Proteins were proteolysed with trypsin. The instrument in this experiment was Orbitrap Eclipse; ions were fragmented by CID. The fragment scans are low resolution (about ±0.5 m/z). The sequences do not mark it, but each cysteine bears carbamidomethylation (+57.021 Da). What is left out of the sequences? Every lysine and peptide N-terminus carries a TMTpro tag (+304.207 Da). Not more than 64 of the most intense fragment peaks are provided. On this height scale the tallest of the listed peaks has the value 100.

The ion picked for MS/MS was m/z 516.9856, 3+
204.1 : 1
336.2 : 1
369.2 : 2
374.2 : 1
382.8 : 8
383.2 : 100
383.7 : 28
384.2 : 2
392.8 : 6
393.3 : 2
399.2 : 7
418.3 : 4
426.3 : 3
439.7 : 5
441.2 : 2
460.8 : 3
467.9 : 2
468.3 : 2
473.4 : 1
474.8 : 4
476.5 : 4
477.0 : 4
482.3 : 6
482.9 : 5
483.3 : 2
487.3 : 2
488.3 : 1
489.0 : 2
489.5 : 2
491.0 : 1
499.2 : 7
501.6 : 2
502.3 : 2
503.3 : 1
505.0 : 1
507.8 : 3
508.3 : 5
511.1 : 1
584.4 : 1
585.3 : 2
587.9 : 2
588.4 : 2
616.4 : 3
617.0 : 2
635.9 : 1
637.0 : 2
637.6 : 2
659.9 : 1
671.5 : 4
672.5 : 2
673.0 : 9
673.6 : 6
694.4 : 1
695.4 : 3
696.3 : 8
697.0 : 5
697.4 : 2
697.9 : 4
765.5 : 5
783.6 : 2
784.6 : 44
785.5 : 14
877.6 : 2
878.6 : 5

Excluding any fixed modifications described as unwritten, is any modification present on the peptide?
The answer is no.

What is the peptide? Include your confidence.
GVPILPCGK, 0.95

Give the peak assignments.
mz,ion
383.2,y4^2
439.7,y5^2
508.3,y2
671.5,b4
672.5,b4 13C
765.5,y4
784.6,b5
785.5,b5 13C
878.6,y5

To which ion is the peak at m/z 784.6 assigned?
The m/z 784.6 peak is b5, meaning the first 5 residues (GVPIL), charge 1+.

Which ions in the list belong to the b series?
b4 and b5.

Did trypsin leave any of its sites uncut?
No missed cleavages.